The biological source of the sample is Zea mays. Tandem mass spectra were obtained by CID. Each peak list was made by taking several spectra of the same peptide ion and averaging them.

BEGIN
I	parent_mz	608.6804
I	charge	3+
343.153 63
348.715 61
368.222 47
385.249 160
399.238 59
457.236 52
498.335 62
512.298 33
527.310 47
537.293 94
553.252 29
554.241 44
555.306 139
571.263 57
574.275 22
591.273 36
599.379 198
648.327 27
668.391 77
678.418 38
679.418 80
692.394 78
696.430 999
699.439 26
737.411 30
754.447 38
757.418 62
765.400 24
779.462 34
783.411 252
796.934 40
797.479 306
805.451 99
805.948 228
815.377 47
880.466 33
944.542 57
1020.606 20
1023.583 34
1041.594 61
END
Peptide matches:
- VIQDVLDPFTPTIPLR	0.99
Mods: none; Elemental formula: C85H138N20O24; Calculated mass: 1823.0193 Da; Cleavages seen: 9 of 15
Marked peaks: y3 +PLR 385.25; y4 +I 498.34; y5 +T 599.38; y6 +P 696.43; y6(2+) 348.72; y7 +T 797.48; y7(2+) 399.24; y8 +F 944.54; y9 +P 1041.59; b5 555.31; b6 +L 668.39; b7 +D 783.41; b8 +P 880.47; y3-17 368.22; y6-18 678.42; y7-18 779.46; y9-18 1023.58; y9-18(2+) 512.30; b5-18 537.29; b7-18 765.40; a5 527.31; int. QDV 343.15